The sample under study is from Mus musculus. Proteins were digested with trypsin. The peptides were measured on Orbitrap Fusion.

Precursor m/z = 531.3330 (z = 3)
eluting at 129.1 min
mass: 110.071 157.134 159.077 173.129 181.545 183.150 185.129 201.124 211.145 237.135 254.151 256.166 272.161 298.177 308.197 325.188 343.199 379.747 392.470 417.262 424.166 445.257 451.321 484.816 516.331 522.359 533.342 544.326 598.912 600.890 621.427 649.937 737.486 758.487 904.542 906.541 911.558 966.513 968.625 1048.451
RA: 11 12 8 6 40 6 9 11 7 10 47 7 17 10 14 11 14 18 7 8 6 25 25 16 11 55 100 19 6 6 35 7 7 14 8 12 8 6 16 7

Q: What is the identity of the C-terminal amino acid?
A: Lysine, symbol K.

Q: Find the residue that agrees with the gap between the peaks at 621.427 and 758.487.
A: The observed gap, 137.060, agrees with the residue mass of histidine (H), 137.059.

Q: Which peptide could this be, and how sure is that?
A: {"ASLAALPPLHVAK(tmtpro)": 0.99}

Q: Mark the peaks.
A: imm. H at 110.071 | int LA-28 at 157.134 | b2 at 159.077 | int SL-28 at 173.129 | int LP-28 at 183.150 | int LA at 185.129 | int SL at 201.124 | int LP at 211.145 | int HV at 237.135 | b3-18 at 254.151 | int LAA at 256.166 | b3 at 272.161 | int LPP at 308.197 | b4-18 at 325.188 | b4 at 343.199 | y4^2+ at 379.747 | int PPLH at 445.257 | y1 at 451.321 | y6^2+ at 484.816 | y2 at 522.359 | y7^2+ at 533.342 | int PPLHV at 544.326 | y3 at 621.427 | y4 at 758.487 | y6 at 968.625

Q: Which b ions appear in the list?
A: b2, b3 and b4.

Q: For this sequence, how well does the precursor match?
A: The calculated m/z comes out at 531.3333, for an error of -0.6 ppm.